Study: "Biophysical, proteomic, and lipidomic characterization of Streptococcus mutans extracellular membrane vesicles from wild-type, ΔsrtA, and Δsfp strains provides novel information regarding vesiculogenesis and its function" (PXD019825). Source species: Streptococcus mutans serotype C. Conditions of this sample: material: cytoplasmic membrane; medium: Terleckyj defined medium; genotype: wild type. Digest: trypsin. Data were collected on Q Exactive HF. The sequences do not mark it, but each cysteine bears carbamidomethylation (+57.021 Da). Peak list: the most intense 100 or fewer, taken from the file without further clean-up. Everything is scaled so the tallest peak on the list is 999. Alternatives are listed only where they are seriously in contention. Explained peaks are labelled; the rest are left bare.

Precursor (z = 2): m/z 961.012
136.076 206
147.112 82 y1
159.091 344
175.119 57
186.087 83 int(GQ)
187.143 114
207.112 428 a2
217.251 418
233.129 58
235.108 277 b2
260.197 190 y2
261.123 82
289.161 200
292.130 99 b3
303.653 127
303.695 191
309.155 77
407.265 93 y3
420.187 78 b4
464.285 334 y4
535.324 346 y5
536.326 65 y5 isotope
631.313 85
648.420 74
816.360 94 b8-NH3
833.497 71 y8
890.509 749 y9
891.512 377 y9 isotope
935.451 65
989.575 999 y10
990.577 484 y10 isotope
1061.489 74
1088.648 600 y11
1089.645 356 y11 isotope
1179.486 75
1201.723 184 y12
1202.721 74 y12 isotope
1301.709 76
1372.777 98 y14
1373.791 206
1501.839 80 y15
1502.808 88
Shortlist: {"SFGQEGNLVVGANIAGFLK": 0.99}
Elemental formula: C87H137N23O26
Calculated monoisotopic mass: 1920.0105 Da
Share of listed intensity explained: 70%
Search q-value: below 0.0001
From protein: Glutamate dehydrogenase (gdhA, A0AAX1K488)
Protein positions: 420-438
Precursor neutral mass: 1920.009 Da
Order not fixed by the main ion series: S1-F2, G6-N7, A12-I14